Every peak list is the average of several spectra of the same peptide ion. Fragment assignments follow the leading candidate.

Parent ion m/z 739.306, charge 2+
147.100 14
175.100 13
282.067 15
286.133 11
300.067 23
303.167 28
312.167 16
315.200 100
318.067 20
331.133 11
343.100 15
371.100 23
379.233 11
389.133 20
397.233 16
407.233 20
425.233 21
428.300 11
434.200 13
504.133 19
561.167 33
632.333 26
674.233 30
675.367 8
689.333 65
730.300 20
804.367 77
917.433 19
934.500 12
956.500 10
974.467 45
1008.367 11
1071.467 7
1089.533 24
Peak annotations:
286.133: DGL internal
300.067: b(3)-H2O
303.167: y(3)
318.067: b(3)
371.100: b(4)-H2O
434.200: y(4)
504.133: b(5)
561.167: b(6)
632.333: y(6)
674.233: b(7)
689.333: y(7)
730.300: p-H2O²⁺
804.367: y(8)
917.433: y(9)
956.500: y(10)-H2O
974.467: y(10)
1071.467: y(11)-H2O
1089.533: y(11)
Sequence: C[Pyro-carbamidomethyl]SSADGLDGPTMGAR
How sure: 99%
Lower-ranked matches: nothing close
PTMs: cyclised carbamidomethylation on C1
Theoretical neutral mass: 1476.5973 Da
Share of listed intensity explained: 61%
Protein's organism: Rattus norvegicus
Stretches of unproven order: C1-S3, P10-T11, G13-R15

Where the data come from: Derived from Rattus norvegicus. MS2 fragmentation method: CID.